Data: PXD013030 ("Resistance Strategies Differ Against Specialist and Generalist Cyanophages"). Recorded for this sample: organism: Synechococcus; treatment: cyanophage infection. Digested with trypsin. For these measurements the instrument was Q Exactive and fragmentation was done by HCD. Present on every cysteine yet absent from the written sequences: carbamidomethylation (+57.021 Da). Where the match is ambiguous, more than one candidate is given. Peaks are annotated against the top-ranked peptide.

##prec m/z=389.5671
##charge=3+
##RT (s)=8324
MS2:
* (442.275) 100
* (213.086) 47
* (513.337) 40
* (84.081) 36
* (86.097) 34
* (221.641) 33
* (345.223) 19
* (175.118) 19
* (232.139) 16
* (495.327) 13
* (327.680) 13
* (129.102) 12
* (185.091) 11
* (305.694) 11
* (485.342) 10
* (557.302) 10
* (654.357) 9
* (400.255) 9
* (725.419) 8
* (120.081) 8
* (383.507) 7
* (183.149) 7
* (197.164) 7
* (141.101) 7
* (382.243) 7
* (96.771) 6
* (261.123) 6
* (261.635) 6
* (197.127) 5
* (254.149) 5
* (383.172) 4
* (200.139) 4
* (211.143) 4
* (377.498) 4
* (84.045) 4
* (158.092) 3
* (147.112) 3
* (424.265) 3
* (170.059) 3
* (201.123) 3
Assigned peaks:
84.081 → imm. K-NH3
86.097 → imm. L/I
158.092 → y1-NH3
175.118 → y1
183.149 → LP-CO internal
185.091 → PD-CO internal
201.123 → SL internal
211.143 → LP internal
213.086 → PD internal
221.641 → y4^2
232.139 → y2
327.680 → y6^2
345.223 → y3
382.243 → b4-H2O
400.255 → b4
424.265 → y4-H2O
442.275 → y4
485.342 → a5
495.327 → b5-H2O
513.337 → b5
557.302 → y5
654.357 → y6
725.419 → b7
Plausible peptides:
1) KLASLPDPLGR - 0.99
PTMs: none
Backbone bonds with an ion: 7 of 10
Precursor neutral mass: 1165.679 Da
Order not shown by the fragments: K1-S4